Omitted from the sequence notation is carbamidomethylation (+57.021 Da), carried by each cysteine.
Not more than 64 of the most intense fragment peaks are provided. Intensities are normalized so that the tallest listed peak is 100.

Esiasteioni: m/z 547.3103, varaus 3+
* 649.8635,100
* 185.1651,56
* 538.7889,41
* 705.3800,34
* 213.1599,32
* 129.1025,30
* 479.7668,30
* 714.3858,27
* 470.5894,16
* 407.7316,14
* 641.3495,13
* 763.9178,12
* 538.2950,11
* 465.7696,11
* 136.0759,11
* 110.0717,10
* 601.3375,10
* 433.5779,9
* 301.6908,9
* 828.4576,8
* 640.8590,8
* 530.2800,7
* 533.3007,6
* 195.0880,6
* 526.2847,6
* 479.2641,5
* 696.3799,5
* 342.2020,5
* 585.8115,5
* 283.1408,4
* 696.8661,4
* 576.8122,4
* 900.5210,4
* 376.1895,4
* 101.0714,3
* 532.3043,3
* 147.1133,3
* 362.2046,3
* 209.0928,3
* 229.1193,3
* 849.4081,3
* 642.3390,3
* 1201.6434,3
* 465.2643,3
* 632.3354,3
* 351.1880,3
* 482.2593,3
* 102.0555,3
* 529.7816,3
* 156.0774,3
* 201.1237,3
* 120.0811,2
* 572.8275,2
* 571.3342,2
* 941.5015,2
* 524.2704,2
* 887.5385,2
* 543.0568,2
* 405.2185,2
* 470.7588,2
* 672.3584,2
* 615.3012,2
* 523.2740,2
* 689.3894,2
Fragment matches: 147.1133 y1; 362.2046 y3; 532.3043 y5; 887.5385 y8; 572.8275 y10++; 601.3375 y11++; 649.8635 y12++; 433.5779 y12+++; 714.3858 y13++; 763.9178 y14++; 213.1599 b2; 342.2020 b3; 129.1025 y1-H2O; 640.8590 y12-H2O++; 641.3495 y12-NH3++; 705.3800 y13-H2O++; 185.1651 a2; 201.1237 int VE-CO; 229.1193 int VE; 283.1408 int PGQ; 101.0714 immonium Q; 102.0555 immonium E
Match: IVEPGQEAKRGINTK
Confidence: 99%
PTMs: none; Formula: C70H122N22O23; Monoisotopic mass: 1638.9053 Da; Cleavage: one end was not made by the enzyme

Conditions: Sample source (organism): Homo sapiens. Sample conditions: material: prefrontal cortex, sarkosyl-insoluble filament extract; clinical group: FTLD-TDP type C; extract: sarkosyl-insoluble, chymotrypsin digest; fraction: 3. The protease used was chymotrypsin. Acquisition details: instrument Q Exactive Plus, fragmentation HCD.